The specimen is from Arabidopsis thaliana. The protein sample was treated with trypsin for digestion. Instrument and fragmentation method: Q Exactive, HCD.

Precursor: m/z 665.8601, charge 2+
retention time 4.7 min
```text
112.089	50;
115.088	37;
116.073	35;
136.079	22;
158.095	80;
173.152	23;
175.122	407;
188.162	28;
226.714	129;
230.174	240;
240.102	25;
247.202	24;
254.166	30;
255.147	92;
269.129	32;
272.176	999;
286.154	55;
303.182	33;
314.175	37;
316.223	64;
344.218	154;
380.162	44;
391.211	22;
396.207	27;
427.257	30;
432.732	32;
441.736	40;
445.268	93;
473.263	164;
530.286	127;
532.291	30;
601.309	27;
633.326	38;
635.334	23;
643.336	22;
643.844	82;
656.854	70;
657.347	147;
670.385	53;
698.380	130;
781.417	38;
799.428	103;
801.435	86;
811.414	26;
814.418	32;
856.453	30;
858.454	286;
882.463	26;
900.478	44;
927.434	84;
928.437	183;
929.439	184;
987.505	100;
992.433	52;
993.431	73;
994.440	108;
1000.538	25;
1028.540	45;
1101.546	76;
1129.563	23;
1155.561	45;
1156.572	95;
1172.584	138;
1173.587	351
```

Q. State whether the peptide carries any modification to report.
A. Yes. The peptide carries the following: a TMT 6/10/11-plex tag on the N-terminus.

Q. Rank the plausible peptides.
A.
- [+229.1629]-NEGPATTQQR (99%)

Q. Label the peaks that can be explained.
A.
175.122  y1
303.182  y2
532.291  y4
801.435  y7
858.454  y8
987.505  y9
344.218  b1
473.263  b2
530.286  b3
698.380  b5
799.428  b6
900.478  b7
1028.540  b8
158.095  y1-NH3
286.154  y2-NH3
781.417  b6-H2O
882.463  b7-H2O
316.223  a1
445.268  a2
670.385  a5
1000.538  a8
656.854  parent-H2O++
657.347  parent-NH3++
112.089  Imm-R-NH3
230.174  cleaved tag

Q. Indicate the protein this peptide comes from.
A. TOM1-like protein 5 (TOL5, Q9FFQ0), residues 167 to 176.

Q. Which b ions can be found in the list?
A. b1, b2, b3, b5, b6, b7 and b8.

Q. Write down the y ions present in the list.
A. y1, y2, y4, y7, y8 and y9.